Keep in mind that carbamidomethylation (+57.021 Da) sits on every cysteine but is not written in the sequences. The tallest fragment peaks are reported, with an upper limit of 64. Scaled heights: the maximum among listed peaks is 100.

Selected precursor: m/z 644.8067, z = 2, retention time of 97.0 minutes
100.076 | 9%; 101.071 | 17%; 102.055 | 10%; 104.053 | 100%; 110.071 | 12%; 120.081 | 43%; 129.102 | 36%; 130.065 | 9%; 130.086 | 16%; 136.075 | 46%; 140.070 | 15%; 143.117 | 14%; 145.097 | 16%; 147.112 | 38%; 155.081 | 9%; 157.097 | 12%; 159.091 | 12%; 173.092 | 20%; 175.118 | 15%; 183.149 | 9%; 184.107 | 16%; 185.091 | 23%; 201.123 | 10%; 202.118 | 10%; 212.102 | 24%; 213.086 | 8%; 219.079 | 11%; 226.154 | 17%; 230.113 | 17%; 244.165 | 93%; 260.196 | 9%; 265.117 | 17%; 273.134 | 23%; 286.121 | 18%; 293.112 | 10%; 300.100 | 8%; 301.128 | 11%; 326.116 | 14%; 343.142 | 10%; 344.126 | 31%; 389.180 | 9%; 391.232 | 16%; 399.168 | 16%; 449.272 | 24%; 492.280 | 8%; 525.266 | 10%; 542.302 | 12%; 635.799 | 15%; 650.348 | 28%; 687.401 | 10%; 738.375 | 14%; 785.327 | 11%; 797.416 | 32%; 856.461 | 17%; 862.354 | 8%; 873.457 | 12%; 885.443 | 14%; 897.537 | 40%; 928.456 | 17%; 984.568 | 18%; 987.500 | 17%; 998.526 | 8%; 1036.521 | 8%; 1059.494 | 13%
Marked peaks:
| m/z | ion |
|---|---|
| 147.112 | y1 +K |
| 244.165 | y2 +P |
| 391.232 | y3 +F |
| 492.280 | y4 +T |
| 650.348 | y6 +SA |
| 797.416 | y7 +F |
| 928.456 | y8 +M |
| 1059.494 | y9 +M |
| 230.113 | b2 +QT |
| 129.102 | y1-H2O |
| 130.086 | y1-NH3 |
| 226.154 | y2-H2O |
| 212.102 | b2-H2O |
| 213.086 | b2-NH3 |
| 343.142 | b3-H2O |
| 344.126 | b3-NH3 |
| 101.071 | a1 |
| 202.118 | a2 |
| 635.799 | prec-H2O²⁺ |
| 145.097 | internal AT-CO |
| 155.081 | internal AT-H2O |
| 173.092 | internal AT |
| 104.053 | imm(M) |
| 120.081 | imm(F) |
Hits: {"QTMMFSATFPK": 0.99}
Chemical formula: C58H89N13O16S2
Monoisotopic mass: 1287.5992 Da
Mass error: -0.2 ppm
Precursor neutral mass: 1287.599 Da
Order not shown by the fragments: Q1-T2, S6-A7

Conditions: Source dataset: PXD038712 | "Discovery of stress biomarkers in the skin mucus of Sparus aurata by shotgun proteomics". The sample was taken from Sparus aurata. Recorded for this sample: material: skin mucus; treatment: hypoxia. The proteins were cleaved with trypsin. The spectra were recorded on Q Exactive.